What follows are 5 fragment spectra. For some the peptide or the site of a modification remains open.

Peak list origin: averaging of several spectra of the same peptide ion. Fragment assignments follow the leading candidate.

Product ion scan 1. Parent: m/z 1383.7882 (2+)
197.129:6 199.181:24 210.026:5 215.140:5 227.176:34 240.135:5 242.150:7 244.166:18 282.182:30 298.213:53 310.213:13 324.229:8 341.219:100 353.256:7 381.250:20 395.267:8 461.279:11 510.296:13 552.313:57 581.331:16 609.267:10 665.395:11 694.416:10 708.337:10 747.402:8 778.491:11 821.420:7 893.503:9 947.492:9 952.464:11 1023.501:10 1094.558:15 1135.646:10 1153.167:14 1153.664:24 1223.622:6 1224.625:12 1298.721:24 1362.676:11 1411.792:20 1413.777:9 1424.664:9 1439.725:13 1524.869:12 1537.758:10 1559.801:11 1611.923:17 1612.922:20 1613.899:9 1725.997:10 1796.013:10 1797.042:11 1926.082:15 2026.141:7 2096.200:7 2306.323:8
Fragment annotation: a2 at 199.18; b2 at 227.18; y2 at 244.17; int PIA at 282.18; b3 at 298.21; int LLP at 324.23; y3 at 341.22; int PIAV at 381.25; b4 at 461.28; int PIAVE at 510.30; y5 at 552.31; int PIAVEA at 581.33; y6 at 665.40; y7 at 778.49; y8 at 893.50; y21++ at 1153.66; y14 at 1612.92; y15 at 1726.00; y16 at 1797.04; y17 at 1926.08; y19 at 2096.20; y21 at 2306.32
Peptide: LIAYPIAVEALSLIYN(deam)KDLLPNPPK (0.99)
Mods: deamidation on N16 | Chemical formula: C132H212N28O36 | Matched intensity: 59%

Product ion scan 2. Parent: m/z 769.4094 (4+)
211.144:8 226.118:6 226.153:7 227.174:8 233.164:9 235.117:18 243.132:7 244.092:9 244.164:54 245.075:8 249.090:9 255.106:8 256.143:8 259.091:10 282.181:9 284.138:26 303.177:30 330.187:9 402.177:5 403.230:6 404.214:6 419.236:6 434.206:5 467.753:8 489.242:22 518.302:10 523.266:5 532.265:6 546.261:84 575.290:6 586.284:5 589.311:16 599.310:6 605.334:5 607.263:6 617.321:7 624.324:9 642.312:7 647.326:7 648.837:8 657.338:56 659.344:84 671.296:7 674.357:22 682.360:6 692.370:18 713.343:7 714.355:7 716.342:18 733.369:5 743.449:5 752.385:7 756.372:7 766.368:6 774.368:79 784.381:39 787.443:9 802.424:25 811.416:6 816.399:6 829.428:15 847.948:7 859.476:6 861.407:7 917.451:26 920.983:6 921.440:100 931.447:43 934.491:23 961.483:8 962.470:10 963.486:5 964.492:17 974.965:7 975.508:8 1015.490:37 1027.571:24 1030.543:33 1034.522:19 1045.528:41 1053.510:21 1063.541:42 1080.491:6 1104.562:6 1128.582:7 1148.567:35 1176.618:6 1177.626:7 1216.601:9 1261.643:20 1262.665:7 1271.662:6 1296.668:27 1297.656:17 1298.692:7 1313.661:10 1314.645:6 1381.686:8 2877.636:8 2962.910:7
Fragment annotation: b7 at 642.31; b8 at 713.34; b8 isotope at 714.36; b9-H2O at 766.37; b9 at 784.38; b10 at 931.45; b13 at 1271.66
Peptide: LGGEVADAAFIINLFDLGGEQRLEKQGIT (0.60)

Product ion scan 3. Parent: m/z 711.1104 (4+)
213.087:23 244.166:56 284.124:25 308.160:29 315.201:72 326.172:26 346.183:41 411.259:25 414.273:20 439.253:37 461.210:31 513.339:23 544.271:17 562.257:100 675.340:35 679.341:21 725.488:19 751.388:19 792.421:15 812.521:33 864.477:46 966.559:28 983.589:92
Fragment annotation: y3 at 346.18; y4 at 461.21; y5 at 562.26; y6 at 675.34; b7 at 751.39; b8 at 864.48
Peptide: LGLHC(cam)VALLENPIGTTAENYLTN(deam)GNR (0.60)

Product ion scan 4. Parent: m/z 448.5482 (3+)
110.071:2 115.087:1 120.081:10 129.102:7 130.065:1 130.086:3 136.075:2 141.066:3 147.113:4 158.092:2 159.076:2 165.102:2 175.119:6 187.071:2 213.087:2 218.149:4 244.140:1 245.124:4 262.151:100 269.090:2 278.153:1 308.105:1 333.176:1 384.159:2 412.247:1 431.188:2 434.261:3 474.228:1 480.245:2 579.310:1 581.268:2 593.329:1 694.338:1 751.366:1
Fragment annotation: F immonium at 120.08; y1-H2O at 129.10; y1-NH3 at 130.09; Y immonium at 136.08; y1 at 147.11; y2 at 218.15; y3 at 333.18; y4 at 480.25; y5 at 579.31; y6 at 694.34
Peptide: KYC(cam)TPN(deam)VFDAK (0.99)
Mods: carbamidomethylation on C3 and deamidation on N6 | Chemical formula: C60H90N14O19S | Matched intensity: 20%

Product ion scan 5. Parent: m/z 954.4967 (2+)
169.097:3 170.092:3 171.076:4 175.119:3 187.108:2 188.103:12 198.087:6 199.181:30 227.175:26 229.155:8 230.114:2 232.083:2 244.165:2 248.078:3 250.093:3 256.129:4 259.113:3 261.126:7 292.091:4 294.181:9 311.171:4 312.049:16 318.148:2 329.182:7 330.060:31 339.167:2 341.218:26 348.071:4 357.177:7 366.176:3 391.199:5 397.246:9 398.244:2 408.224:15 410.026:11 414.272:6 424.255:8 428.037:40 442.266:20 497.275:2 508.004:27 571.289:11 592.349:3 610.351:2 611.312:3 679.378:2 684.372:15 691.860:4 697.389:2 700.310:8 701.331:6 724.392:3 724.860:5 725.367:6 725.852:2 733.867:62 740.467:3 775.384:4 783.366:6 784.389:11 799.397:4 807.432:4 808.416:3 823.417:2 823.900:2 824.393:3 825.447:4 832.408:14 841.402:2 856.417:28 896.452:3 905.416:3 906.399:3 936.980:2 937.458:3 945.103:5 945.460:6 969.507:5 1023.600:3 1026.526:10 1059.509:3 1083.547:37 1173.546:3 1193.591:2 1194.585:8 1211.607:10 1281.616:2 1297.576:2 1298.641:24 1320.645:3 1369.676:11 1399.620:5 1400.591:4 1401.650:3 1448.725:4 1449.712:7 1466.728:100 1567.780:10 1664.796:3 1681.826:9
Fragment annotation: int PA at 169.10; a2 at 199.18; b2 at 227.18; int PAS at 256.13; y2 at 294.18; int INT-H2O at 311.17; int INT at 329.18; b3 at 341.22; int TPAS at 357.18; y3-NH3 at 391.20; y3 at 408.22; a4 at 414.27; b4-H2O at 424.26; b4 at 442.27; y4 at 571.29; b6-H2O at 592.35; b6 at 610.35; b7-H2O at 679.38; y5 at 684.37; b7 at 697.39; y14-H2O++ at 724.86; y14-H2O++ isotope at 725.37; y14++ at 733.87; y15-H2O++ at 775.38; y15++ at 784.39; y6 at 799.40; b8-H2O at 807.43; b8-NH3 at 808.42; b8 at 825.45; y16-H2O++ at 832.41; y7 at 856.42; y8 at 969.51; y9 at 1026.53; y10 at 1083.55; y11-H2O at 1193.59; y11-NH3 at 1194.59; y11 at 1211.61; y12-NH3 at 1281.62; y12 at 1298.64; y13 at 1369.68; y14-H2O at 1448.73; y14-NH3 at 1449.71; y14 at 1466.73; y15 at 1567.78; y16-NH3 at 1664.80; y16 at 1681.83
Peptide: LINTPASQGGIGDLYNFK (0.99)
Mods: none | Chemical formula: C86H134N22O27 | Matched intensity: 66%

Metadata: Organism(s): Escherichia coli. Fragmentation was done with HCD.